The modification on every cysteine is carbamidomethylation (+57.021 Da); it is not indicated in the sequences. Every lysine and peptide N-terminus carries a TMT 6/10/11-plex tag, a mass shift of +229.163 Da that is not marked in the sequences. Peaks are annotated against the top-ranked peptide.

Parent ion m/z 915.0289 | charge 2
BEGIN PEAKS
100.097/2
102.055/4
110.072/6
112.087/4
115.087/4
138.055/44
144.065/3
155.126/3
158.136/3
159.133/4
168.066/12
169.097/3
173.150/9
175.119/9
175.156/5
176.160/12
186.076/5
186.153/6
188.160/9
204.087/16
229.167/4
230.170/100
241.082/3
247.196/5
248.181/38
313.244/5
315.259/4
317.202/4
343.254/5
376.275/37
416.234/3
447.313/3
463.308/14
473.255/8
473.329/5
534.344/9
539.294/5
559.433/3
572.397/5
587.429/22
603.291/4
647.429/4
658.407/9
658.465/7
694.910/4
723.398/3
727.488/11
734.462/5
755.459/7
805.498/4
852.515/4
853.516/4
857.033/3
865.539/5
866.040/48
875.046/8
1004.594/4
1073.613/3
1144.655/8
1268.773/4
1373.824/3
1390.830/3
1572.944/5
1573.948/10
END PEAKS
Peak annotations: 376.275 y1 +K | 463.308 y2 +S | 534.344 y3 +A | 647.429 y4 +L | 734.462 y5 +S | 805.498 y6 +A | 1004.594 y8 +AQ | 587.429 b1 +K | 658.465 b2 +A | 1073.613 y9-H3PO4 | 1144.655 y10-H3PO4 | 727.488 b3-H3PO4 | 539.294 b6-H2O^2 | 1268.773 b9-H3PO4 | 559.433 a1 | 866.040 precursor-H3PO4^2 | 230.170 tag ion
Interpretation: KAS[Phospho]AQASLASK (prob. 99%)
Modifications: phosphorylation on S3; Elemental formula: C68[13C]12H141N17[15N]3O25P; Protein: Pericentriolar material 1 protein (PCM1, Q15154); Species: Homo sapiens

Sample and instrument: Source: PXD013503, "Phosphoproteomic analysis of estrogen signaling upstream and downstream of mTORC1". Source organism: Homo sapiens. Sample conditions: strain: MCF-7; material: cells; mixed conditions: estrogen; estrogen plus rapamycin. Mass spectrometer: Q Exactive.